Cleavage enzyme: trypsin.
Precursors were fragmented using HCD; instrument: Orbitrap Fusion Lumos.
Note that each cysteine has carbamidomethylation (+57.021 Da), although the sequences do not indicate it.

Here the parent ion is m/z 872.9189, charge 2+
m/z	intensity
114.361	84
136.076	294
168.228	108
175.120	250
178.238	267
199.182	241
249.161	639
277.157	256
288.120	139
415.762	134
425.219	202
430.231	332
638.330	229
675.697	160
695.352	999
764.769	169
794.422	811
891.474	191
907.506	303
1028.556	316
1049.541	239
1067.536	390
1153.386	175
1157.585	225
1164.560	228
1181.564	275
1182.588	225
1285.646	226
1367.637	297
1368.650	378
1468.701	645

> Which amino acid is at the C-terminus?
R, that is, arginine.

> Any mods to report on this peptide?
No, none.

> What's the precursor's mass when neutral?
The calculation (m/z − 1.00728) × 2 returns 1743.823 Da.

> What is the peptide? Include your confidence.
YITGENCIVGGGVSYR
Confidence: 99%

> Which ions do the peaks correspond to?
136.076 → immonium Y
175.120 → y1
249.161 → a2
277.157 → b2
288.120 → internal-TGE
425.219 → y3
638.330 → y6
695.352 → y7
794.422 → y8
907.506 → y9
1049.541 → y10-18
1067.536 → y10
1164.560 → y11-17
1367.637 → y13
1368.650 → y13+i
1468.701 → y14

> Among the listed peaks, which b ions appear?
b2.

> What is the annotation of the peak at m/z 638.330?
The ion at m/z 638.330 is y6, corresponding to the last 6 residues (GGVSYR), charge 1+.

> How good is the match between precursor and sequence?
Error in ppm: -1.0 (calculated m/z 872.9198).